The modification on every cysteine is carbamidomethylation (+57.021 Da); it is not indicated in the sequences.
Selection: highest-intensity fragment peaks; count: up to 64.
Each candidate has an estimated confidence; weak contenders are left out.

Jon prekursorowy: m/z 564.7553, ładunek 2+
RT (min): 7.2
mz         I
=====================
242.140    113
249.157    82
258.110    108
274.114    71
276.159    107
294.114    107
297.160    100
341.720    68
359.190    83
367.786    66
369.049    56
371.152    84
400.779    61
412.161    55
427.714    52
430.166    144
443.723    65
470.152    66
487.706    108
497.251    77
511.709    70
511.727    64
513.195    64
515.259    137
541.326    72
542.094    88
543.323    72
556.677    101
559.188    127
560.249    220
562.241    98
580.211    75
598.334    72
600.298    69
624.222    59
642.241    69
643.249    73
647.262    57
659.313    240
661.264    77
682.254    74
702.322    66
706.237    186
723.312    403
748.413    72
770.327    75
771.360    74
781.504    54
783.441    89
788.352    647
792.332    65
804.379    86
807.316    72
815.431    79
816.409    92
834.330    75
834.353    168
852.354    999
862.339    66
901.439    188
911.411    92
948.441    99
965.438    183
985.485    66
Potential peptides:
1) YIEYHM[+15.9949]EK	99%
Modified residues: oxidation on M6
Molecular formula: C51H73N11O16S
Matched intensity: 40%
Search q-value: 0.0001
Protein match: Arsenite methyltransferase (AS3MT, A0A3Q1N140)
Position in protein: 114-121
Species: Bos taurus
Measured neutral mass: 1127.496 Da
Fragment matches: 560.249 is y4; 723.312 is y5; 852.354 is y6; 965.438 is y7; 359.190 is y3-CH4SO; 659.313 is y5-CH4SO; 788.352 is y6-CH4SO; 901.439 is y7-CH4SO; 249.157 is a2

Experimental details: The sample was sourced from Bos taurus. Recorded for this sample: strain: Holstein (donor dams); material: pooled embryos; setting: developed in vivo; time: blastocyst. Proteins were proteolysed with trypsin. Instrument: timsTOF Pro.